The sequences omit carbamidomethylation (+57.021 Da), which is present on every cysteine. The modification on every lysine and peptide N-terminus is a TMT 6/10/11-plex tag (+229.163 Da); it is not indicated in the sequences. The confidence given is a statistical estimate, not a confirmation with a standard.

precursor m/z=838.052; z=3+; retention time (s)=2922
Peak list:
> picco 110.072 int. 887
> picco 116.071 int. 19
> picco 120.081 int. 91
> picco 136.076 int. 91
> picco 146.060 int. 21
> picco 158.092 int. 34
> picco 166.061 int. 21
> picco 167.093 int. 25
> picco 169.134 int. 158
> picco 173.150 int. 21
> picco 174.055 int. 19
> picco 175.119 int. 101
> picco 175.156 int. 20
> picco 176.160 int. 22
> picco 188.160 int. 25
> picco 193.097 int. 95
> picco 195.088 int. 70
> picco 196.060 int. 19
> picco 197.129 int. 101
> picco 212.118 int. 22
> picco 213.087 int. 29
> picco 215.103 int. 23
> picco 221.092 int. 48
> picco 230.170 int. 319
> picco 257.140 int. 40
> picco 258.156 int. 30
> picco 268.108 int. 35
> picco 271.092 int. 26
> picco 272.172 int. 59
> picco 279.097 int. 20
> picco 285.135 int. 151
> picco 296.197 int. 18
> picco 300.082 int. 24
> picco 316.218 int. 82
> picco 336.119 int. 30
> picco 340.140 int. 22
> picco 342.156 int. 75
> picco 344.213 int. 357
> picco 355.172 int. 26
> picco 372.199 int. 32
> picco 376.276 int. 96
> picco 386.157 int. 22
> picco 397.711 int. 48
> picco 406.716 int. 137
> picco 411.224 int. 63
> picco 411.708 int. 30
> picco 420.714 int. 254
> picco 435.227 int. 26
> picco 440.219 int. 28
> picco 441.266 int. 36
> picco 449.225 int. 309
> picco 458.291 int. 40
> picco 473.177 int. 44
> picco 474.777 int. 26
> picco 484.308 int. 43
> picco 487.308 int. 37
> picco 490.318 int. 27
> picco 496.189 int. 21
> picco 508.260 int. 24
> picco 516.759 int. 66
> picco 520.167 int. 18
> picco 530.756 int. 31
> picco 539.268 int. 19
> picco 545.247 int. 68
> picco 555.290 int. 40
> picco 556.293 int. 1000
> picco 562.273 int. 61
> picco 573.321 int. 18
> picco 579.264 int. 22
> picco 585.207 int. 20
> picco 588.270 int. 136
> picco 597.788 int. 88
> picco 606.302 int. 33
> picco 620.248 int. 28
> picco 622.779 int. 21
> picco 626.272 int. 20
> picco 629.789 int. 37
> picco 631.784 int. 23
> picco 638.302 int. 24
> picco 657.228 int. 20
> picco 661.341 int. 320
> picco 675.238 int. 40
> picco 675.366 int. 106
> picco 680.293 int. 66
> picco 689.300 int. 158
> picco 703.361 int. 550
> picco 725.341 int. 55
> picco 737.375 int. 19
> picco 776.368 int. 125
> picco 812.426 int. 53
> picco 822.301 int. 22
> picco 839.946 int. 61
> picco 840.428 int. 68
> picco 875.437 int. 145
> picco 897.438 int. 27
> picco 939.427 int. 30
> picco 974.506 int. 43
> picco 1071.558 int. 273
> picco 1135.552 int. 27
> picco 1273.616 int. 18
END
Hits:
  NPDFHGYDSDPVVDVW[+3.9949]NM[+15.9949]R - 90%
Chemical formula: C107[13C]4H159N28[15N]O36S; Calculated mass: 2511.1328 Da; Intensity explained: 82%; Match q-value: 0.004; Protein match: NADH dehydrogenase [ubiquinone] 1 beta subcomplex subunit 11, mitochondrial (Ndufb11, O09111); Observed mass: 2511.134 Da; Order not fixed by the main ion series: P11-V12, V13-D14, W16-M18
Annotation: 110.072 [H immonium]; 120.081 [F immonium]; 136.076 [Y immonium]; 158.092 [y1-NH3]; 167.093 [int. HG-CO]; 169.134 [int. PV-CO]; 175.119 [y1]; 193.097 [int. GY-CO]; 195.088 [int. HG]; 197.129 [int. PV]; 213.087 [int. PD]; 215.103 [int. VD]; 221.092 [int. GY]; 230.170 [tag ion]; 257.140 [int. FH-CO]; 258.156 [y2-CH4SO]; 279.097 [int. YD]; 285.135 [int. FH]; 296.197 [int. PVV]; 316.218 [a1]; 336.119 [int. GYD]; 342.156 [int. FHG]; 344.213 [b1]; 372.199 [y3-CH4SO]; 411.224 [int. DPVV]; 411.708 [b5-H2O^2+]; 420.714 [b5^2+]; 440.219 [b6-H2O^2+]; 441.266 [b2]; 449.225 [b6^2+]; 473.177 [int. HGYD]; 530.756 [b7^2+]; 539.268 [b3-NH3]; 556.293 [b3]; 562.273 [y4-CH4SO]; 579.264 [b8-H2O^2+]; 588.270 [b8^2+]; 622.779 [b9-H2O^2+]; 626.272 [y4]; 631.784 [b9^2+]; 661.341 [y5-CH4SO]; 675.366 [a4]; 680.293 [b10-H2O^2+]; 689.300 [b10^2+]; 703.361 [b4]; 725.341 [y5]; 776.368 [y6-CH4SO]; 812.426 [a5]; 840.428 [b5]; 875.437 [y7-CH4SO]; 897.438 [b6]; 939.427 [y7]; 974.506 [y8-CH4SO]; 1071.558 [y9-CH4SO]; 1135.552 [y9]; 1273.616 [y11-CH4SO]

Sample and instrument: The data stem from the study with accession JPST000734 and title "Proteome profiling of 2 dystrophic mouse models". The sample material stems from Mus musculus. Experimental condition: strain: C57BL/6 background; material: tibialis anterior muscle; health: mixed: healthy and Duchenne muscular dystrophy models; time: 16 weeks of age; multiplexed genotypes: wild type, mdx, mdx52 (3 mice each); fraction: IEF fraction 20. The enzyme used for digestion was trypsin. Measured on Q Exactive (HCD).